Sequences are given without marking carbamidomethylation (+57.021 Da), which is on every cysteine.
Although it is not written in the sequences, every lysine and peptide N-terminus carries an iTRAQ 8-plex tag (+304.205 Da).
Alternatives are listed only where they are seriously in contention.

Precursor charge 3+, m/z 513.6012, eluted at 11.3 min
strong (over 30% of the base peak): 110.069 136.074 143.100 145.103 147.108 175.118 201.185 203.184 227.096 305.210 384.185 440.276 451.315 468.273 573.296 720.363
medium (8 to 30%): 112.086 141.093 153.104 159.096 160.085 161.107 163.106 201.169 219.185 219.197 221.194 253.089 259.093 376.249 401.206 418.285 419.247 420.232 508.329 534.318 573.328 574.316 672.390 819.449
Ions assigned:
175.118  y1
401.206  y3
573.296  y5
819.449  y7
468.273  b1
720.363  b3
384.185  y3-NH3
440.276  a1
110.069  imm(H)
112.086  imm(R-NH3)
136.074  imm(Y)
305.210  whole tag
Likeliest peptide: YHDFVTAPER
Posterior probability: 99%
Lower-ranked matches: n/a
Modified residues: only the fixed ones; Precursor mass error: -0.9 ppm; Bond coverage: 5 of 9; Species: Arachis hypogaea; Measured neutral mass: 1537.782 Da

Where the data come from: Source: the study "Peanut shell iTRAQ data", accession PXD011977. Species sampled: Arachis hypogaea. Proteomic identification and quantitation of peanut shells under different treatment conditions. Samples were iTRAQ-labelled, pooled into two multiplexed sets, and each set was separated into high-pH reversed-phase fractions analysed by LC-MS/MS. The sample: run type: fraction series; material: shell; extract: high-pH reversed-phase peptide fraction; itraq channels: mixed treatment conditions. enzyme=trypsin. Note that the instrument was TripleTOF 5600.